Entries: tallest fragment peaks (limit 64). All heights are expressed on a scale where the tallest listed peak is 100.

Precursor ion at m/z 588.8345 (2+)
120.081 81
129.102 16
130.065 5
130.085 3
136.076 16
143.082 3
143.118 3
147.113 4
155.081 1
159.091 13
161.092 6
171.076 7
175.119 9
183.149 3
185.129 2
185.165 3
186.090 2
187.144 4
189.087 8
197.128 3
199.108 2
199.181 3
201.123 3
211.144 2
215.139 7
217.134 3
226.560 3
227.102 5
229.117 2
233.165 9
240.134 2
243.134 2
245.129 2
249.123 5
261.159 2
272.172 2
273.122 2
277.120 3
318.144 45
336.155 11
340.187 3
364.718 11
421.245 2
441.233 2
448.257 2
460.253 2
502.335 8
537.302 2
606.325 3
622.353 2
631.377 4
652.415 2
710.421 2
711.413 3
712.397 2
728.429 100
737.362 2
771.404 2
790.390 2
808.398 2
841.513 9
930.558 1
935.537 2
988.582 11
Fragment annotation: 175.12 -> y1 +R, 502.34 -> y4 +LTL, 631.38 -> y5 +E, 728.43 -> y6 +P, 364.72 -> y6++, 841.51 -> y7 +I, 988.58 -> y8 +F, 189.09 -> b2 +ST, 336.16 -> b3 +F, 710.42 -> y6-H2O, 171.08 -> b2-H2O, 318.14 -> b3-H2O, 161.09 -> a2, 183.15 -> int(IP-CO), 187.14 -> int(LT-CO), 197.13 -> int(LT-H2O), 199.11 -> int(PE-CO), 211.14 -> int(IP), 215.14 -> int(LT), 227.10 -> int(PE), 233.17 -> int(FI-CO), 243.13 -> int(EL), 249.12 -> int(TF), 261.16 -> int(FI), 340.19 -> int(IPE), 441.23 -> int(PELT), 120.08 -> immonium F
Matches:
- STFIPELTLR | 99%
Modified residues: none | Elemental formula: C54H89N13O16 | Calculated monoisotopic mass: 1175.6550 Da | Intensity explained: 74% | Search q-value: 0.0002 | From protein: ABC-type multidrug transport system, ATPase component (Ferpe_1610, H9UDS6) | Protein positions: 86-95 | Protein's organism: Fervidobacterium pennivorans | Precursor neutral mass: 1175.654 Da | Order taken from the database: S1-T2, L7-L9

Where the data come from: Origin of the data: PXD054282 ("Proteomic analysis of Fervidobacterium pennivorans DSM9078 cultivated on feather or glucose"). Sample species: Fervidobacterium pennivorans DSM 9078. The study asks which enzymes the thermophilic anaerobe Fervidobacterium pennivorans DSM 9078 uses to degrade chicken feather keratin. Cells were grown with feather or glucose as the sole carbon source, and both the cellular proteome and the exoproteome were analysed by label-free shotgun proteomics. Sample conditions: strain: DSM 9078; genome: CP003260. Enzyme used for proteolysis: trypsin. Note that the instrument was Orbitrap Exploris 480.